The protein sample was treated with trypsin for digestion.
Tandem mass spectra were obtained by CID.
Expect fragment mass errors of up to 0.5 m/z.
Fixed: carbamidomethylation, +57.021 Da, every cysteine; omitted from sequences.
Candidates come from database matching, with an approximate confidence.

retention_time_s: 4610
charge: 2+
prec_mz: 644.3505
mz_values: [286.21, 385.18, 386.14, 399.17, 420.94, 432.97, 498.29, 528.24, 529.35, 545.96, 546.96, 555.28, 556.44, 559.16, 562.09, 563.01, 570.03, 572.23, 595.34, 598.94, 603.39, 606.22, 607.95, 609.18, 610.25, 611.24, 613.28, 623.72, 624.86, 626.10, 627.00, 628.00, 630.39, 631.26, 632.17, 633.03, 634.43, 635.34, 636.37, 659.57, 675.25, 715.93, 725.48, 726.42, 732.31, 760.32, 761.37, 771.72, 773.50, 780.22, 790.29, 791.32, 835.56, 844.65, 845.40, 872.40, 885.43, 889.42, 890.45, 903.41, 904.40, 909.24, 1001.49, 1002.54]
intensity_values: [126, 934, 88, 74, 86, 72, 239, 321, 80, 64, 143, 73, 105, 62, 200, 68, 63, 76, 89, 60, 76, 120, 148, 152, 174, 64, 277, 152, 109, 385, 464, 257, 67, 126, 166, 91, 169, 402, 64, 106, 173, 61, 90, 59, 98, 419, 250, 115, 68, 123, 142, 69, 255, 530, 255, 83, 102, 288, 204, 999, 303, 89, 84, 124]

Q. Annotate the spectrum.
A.
  385.18 y3+ +PLR
  498.29 y4+ +I
  613.28 y5+ +D
  760.32 y6+ +F
  889.42 y7+ +E
  1002.54 y8+ +L
  559.16 y9++ +D
  286.21 b3+ +GLD
  399.17 b4+ +L
  528.24 b5+ +E
  675.25 b6+ +F
  790.29 b7+ +D
  903.41 b8+ +I
  595.34 y5-H2O+
  872.40 y7-NH3+
  885.43 b8-H2O+
  635.34 p-H2O++
  386.14 y3+ iso1
  529.35 b5+ iso1
  761.37 y6+ iso1
  791.32 b7+ iso1
  890.45 y7+ iso1
  904.40 b8+ iso1

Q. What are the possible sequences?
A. {"GLDLEFDIPLR": "99%"}

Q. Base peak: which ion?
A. m/z 903.41 is identified as b8+, representing the first 8 residues (GLDLEFDI), charge 1+.

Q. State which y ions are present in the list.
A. y3, y4, y5, y6, y7, y8 and y9.

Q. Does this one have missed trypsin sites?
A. Zero missed sites.